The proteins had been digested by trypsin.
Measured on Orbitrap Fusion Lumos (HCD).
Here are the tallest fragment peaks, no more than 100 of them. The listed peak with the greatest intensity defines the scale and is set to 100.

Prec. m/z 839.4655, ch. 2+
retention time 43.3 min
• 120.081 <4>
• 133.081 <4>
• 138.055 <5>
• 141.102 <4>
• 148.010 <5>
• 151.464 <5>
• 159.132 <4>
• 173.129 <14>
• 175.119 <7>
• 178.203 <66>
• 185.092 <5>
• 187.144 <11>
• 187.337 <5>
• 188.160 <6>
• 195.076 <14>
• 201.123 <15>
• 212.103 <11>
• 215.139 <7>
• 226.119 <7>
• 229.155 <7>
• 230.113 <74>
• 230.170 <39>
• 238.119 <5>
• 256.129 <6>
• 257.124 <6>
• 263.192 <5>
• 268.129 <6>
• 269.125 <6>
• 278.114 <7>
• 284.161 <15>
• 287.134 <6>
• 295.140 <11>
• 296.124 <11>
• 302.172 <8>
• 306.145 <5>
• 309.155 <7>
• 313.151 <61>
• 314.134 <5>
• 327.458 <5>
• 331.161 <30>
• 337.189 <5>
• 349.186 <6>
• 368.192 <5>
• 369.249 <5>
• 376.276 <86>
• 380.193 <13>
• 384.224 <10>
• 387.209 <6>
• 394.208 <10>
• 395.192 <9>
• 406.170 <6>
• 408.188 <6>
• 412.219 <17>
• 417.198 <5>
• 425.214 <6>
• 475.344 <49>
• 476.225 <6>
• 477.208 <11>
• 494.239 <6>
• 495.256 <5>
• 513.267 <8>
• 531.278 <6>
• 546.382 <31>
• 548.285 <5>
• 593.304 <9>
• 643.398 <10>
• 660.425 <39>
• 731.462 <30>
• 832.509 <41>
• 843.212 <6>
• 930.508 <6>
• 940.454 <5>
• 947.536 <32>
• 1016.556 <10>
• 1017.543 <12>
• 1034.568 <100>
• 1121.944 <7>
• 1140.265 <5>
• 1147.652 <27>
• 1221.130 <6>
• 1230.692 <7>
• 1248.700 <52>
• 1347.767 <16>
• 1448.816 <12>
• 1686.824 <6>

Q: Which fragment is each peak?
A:
376.276 y1
475.344 y2
546.382 y3
660.425 y4
731.462 y5
832.509 y6
947.536 y7
1034.568 y8
1147.652 y9
1248.700 y10
1347.767 y11
1448.816 y12
230.113 b2
331.161 b3
531.278 b5
643.398 y4-17
930.508 y7-17
1016.556 y8-18
1017.543 y8-17
1230.692 y10-18
212.103 b2-18
313.151 b3-18
314.134 b3-17
412.219 b4-18
513.267 b5-18
173.129 internal-TV-28
187.144 internal-TI-28
201.123 internal-TV
215.139 internal-TI
257.124 internal-ANA
269.125 internal-TAN-18
284.161 internal-TVT-18
287.134 internal-TAN
302.172 internal-TVT
417.198 internal-TISD
230.170 tag ion

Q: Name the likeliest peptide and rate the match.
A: TQTVTISDTANAVK(+229.16)
Match confidence: firm, 99%